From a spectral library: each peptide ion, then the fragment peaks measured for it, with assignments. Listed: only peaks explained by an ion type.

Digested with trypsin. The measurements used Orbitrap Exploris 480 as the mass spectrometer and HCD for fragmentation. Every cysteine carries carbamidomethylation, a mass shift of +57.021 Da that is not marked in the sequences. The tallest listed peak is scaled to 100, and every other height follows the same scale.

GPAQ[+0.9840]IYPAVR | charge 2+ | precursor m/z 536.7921
127.0864	86	a2
136.0758	44	immonium Y
141.1023	13	internal-PA-CO
155.0816	85	b2
169.0969	17	internal-PA
175.1190	46	y1
198.1237	10	a3
215.1389	48	internal-Q[+0.9840]I-CO
226.1185	44	b3
243.1339	22	internal-Q[+0.9840]I
298.1393	16	internal-PAQ[+0.9840]
327.1658	11	a4
337.1490	6	b4-H2O
355.1609	24	b4
425.2517	15	y4-NH3
442.2770	54	y4
588.3128	8	y5-NH3
605.3405	95	y5
718.4250	100	y6
847.4665	66	y7
918.5038	76	y8
Confidence: confident, 99%

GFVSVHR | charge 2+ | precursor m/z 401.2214
120.0807	43	immonium F
158.0930	2	y1-NH3
159.1126	4	internal-VS-CO
175.1191	25	y1
177.1023	90	a2
187.1082	5	internal-VS
205.0970	35	b2
219.1495	5	internal-FV-CO
237.1367	1	internal-VH
247.1437	1	internal-FV
249.6423	7	y4^2+
294.1658	1	y2-H2O
295.1509	8	y2-NH3
299.1774	10	y5^2+
304.1671	3	b3
312.1779	13	y2
324.1664	3	internal-SVH
372.7137	2	y6^2+
373.1863	2	b4-H2O
411.2458	15	y3
480.2715	2	y4-H2O
481.2515	6	y4-NH3
498.2780	100	y4
579.3345	2	y5-H2O
580.3232	3	y5-NH3
597.3463	65	y5
Confidence: confident, 99%

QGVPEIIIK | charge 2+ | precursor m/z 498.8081
129.1023	100	y1-H2O
130.0866	28	y1-NH3
147.1130	46	y1
157.0968	14	internal-GV
158.0931	12	a2
168.0772	27	b2-H2O
169.0609	14	b2-NH3
186.0874	39	b2
199.1076	13	internal-PE-CO
199.1809	7	internal-II-CO
227.1027	37	internal-PE
227.1749	6	internal-II
260.1969	30	y2
267.1443	17	b3-H2O
268.1281	18	b3-NH3
285.1552	33	b3
340.1868	68	internal-PEI
356.7342	76	y6^2+
373.2803	15	y3
453.2717	49	internal-PEII
486.3656	19	y4
489.8030	33	precursor-H2O^2+
493.2397	13	b5-H2O
566.3560	13	internal-PEIII
606.3255	49	b6-H2O
615.4069	19	y5
624.3385	7	b6
712.4606	100	y6
719.4083	30	b7-H2O
811.5367	6	y7
850.5132	6	b8
868.5482	7	y8
Confidence: confident, 99%

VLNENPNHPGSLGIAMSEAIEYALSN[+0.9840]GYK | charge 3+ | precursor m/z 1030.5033
129.1025	52	y1-H2O
136.0759	100	immonium Y
147.1131	55	y1
185.1648	81	a2
213.1594	66	b2
327.2053	26	b3
367.1964	46	y3
482.2179	27	y4
569.2545	65	y5
682.3408	45	y6
753.3737	63	y7
916.4412	73	y8
966.4683	27	b19^2+
1045.4845	89	y9
1158.5676	71	y10
1229.6116	48	y11
1329.6508	33	b13
1442.7620	30	b14
1445.6890	52	y13
1513.7855	30	b15
1576.7366	30	y14
1577.7427	32	y14 isotope
Confidence: confident, 98%

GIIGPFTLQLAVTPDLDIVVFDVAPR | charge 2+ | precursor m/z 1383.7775
175.1187	5	y1
272.1710	10	y2
302.1492	7	internal-GPF
328.1642	9	internal-PFT-H2O
343.2066	12	y3
346.1755	8	internal-PFT
403.1972	8	internal-GPFT
442.2767	39	y4
557.3047	8	y5
585.3411	6	b6
587.3204	9	internal-PFTLQ
668.3757	10	b7-H2O
686.3881	11	b7
700.4021	6	internal-PFTLQL
704.3714	10	y6
781.4625	8	b8-H2O
799.4708	8	b8
803.4401	10	y7
828.4622	7	y15^2+
902.5092	8	y8
909.5170	6	b9-H2O
927.5275	17	b9
998.5652	5	y9-NH3
1015.5910	23	y9
1040.6160	9	b10
1111.6484	8	b11
1130.6157	6	y10
1243.7036	21	y11
1455.7848	100	y13
1556.8297	83	y14
1655.9039	56	y15
1726.9449	72	y16
1840.0231	35	y17
1951.0631	12	y18-NH3
1968.0844	21	y18
2081.1680	10	y19
2182.2114	5	y20
Confidence: confident, 99%